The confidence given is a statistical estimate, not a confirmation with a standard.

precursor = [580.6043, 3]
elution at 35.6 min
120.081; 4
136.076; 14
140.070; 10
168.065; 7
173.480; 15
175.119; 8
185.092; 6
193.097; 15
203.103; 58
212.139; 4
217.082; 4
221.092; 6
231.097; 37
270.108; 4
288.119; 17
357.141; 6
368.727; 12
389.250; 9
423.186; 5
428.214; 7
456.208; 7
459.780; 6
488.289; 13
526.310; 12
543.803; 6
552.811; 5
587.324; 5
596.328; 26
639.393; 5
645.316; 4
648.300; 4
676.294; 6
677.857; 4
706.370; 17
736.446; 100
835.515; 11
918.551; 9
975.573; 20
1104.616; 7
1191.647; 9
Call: TEGYSEGT[+79.9663]VPLHTLR - 99%
Mods: phosphorylation on T8
Formula: C72H115N20O28P
Share of listed intensity explained: 83%
Bond coverage: 9 of 14
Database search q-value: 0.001
Source protein: Small ribosomal subunit protein uS3 (rpsC, T0BPA8)
Position in protein: 165-179
Organism: Alicyclobacillus acidoterrestris
Neutral mass: 1738.791 Da
Fragment assignments:
120.081; 4 unknown
136.076; 14 imm(Y)
140.070; 10 unknown
168.065; 7 unknown
173.480; 15 unknown
175.119; 8 y1
185.092; 6 unknown
193.097; 15 int. GY-28
203.103; 58 a2
212.139; 4 unknown
217.082; 4 int. SE
221.092; 6 int. GY
231.097; 37 b2
270.108; 4 b3-18
288.119; 17 b3
357.141; 6 unknown
368.727; 12 y6^2
389.250; 9 y3
423.186; 5 unknown
428.214; 7 unknown
456.208; 7 unknown
459.780; 6 y8-98^2
488.289; 13 y9-98^2
526.310; 12 y4
543.803; 6 unknown
552.811; 5 y10-98^2
587.324; 5 unknown
596.328; 26 y11-98^2
639.393; 5 y5
645.316; 4 y11^2
648.300; 4 unknown
676.294; 6 unknown
677.857; 4 y12-98^2
706.370; 17 y13-98^2
736.446; 100 y6
835.515; 11 y7
918.551; 9 y8-98
975.573; 20 y9-98
1104.616; 7 y10-98
1191.647; 9 y11-98

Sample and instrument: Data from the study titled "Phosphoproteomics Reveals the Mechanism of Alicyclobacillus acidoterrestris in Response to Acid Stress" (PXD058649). Material from Alicyclobacillus acidoterrestris was analysed. Sample conditions: material: cells; medium: AAM medium. The protease here was trypsin. Tandem mass spectra were obtained on Q Exactive HF by means of HCD fragmentation.